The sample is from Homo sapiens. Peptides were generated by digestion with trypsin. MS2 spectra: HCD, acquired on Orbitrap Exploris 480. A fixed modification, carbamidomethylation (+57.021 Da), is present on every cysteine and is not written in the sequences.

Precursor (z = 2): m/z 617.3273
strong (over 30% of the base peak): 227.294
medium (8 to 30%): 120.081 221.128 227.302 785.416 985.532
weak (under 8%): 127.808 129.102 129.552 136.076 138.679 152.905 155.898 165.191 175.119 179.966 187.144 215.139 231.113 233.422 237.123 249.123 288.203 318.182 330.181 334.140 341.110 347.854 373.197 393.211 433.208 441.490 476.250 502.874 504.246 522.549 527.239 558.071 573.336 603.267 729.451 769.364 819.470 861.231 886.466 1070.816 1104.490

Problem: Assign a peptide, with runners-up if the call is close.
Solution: FTVTPDGIDLR
Estimated confidence: 0.99
Competing matches: nothing close

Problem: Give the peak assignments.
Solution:
F immonium: 120.081
y1: 175.119
a2: 221.128
b2-H2O: 231.113
b2: 249.123
y2: 288.203
b3-H2O: 330.181
y7++: 393.211
y5: 573.336
y7: 785.416
y8: 886.466
y9: 985.532

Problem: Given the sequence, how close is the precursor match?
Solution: Calc. m/z 617.3273, error 0.0 ppm.

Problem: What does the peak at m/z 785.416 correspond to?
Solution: mz=785.416; ion=y7; description=the last 7 residues (PDGIDLR), charge 1+

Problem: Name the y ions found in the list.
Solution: y1, y2, y5, y7, y8 and y9.